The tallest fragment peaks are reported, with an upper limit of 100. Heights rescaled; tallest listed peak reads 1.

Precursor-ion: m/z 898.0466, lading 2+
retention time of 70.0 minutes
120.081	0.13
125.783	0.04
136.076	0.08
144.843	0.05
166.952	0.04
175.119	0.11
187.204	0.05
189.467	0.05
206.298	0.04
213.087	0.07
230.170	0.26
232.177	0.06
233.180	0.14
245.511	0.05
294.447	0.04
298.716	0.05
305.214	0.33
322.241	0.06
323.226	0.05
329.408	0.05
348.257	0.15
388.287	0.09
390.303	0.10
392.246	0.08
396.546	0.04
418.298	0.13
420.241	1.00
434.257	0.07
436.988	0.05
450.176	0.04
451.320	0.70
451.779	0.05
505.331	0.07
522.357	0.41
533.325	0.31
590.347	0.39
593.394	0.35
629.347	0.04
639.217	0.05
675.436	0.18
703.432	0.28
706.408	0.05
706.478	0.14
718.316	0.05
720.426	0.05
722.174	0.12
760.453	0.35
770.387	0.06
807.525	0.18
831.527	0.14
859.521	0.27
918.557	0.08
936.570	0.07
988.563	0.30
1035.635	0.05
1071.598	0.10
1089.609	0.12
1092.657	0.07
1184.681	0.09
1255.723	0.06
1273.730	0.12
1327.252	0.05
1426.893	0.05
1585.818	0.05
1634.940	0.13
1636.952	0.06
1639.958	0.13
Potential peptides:
1) [+304.2071]-DLGLGVETLAAK[+304.2071], 99%
Elemental formula: C68[13C]14H141N15[15N]4O24
Theoretical neutral mass: 1794.0748 Da
Precursor error: +2.1 ppm
Intensity explained: 67%
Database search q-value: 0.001
Protein's organism: Rattus norvegicus
Neutral mass: 1794.079 Da
Order not shown by the fragments: none
Assigned peaks: 451.32: y1 | 522.36: y2 | 593.39: y3 | 706.48: y4 | 807.53: y5 | 936.57: y6 | 1035.64: y7 | 1092.66: y8 | 420.24: b1 | 533.33: b2 | 590.35: b3 | 703.43: b4 | 760.45: b5 | 859.52: b6 | 988.56: b7 | 1089.61: b8 | 1273.73: b10 | 918.56: y6-H2O | 1071.60: b8-H2O | 1184.68: b9-H2O | 1255.72: b10-H2O | 392.25: a1 | 505.33: a2 | 675.44: a4 | 831.53: a6 | 305.21: cleaved tag

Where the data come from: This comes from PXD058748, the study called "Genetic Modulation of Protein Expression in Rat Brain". This sample is of Rattus norvegicus origin. Sample details: material: whole brain. Enzyme used for proteolysis: trypsin. Mass spectrometer Orbitrap Fusion, fragmentation HCD.